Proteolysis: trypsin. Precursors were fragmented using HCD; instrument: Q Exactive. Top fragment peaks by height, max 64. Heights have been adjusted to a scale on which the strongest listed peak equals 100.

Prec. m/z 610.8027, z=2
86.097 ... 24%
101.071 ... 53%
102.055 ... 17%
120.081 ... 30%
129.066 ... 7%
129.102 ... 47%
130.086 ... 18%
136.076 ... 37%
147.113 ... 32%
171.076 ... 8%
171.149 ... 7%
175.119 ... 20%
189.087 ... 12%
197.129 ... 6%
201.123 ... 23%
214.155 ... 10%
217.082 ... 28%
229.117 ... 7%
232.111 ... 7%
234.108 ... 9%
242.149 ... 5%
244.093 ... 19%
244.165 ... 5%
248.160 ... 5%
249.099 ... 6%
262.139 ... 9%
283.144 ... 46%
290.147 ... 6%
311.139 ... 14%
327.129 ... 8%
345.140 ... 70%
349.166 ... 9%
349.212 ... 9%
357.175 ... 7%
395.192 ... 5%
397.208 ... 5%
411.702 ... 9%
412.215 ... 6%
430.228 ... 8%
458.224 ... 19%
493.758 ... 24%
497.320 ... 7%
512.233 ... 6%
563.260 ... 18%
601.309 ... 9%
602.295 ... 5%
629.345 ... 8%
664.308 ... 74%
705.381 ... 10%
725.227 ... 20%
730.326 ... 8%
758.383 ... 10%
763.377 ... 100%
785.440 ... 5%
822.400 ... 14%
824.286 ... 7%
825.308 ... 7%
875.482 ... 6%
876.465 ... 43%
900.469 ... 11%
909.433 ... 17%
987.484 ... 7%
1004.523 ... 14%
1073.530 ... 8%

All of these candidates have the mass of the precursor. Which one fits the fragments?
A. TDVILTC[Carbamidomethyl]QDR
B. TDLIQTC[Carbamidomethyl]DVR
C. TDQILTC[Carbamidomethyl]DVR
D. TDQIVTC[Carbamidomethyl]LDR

D, peptide TDQIVTC[Carbamidomethyl]LDR.

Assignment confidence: secure, 99%
Peaks accounted for: y(6) (763.377); y(5) (664.308); b(3) (345.140); immonium Q (101.071); y(7) (876.465); b(2) (217.082); immonium L/I (86.097); y(8)-H2O^2+ (493.758); int(VT) (201.123); y(1) (175.119); b(4) (458.224); int(DQ) (244.093); y(4) (563.260); y(8) (1004.523); a(2) (189.087); int(QI-CO) (214.155); a(4) (430.228); b(3)-H2O (327.129); int(LD) (229.117); int(DQI) (357.175); y(8)-NH3 (987.484); y(2) (290.147); int(QI) (242.149)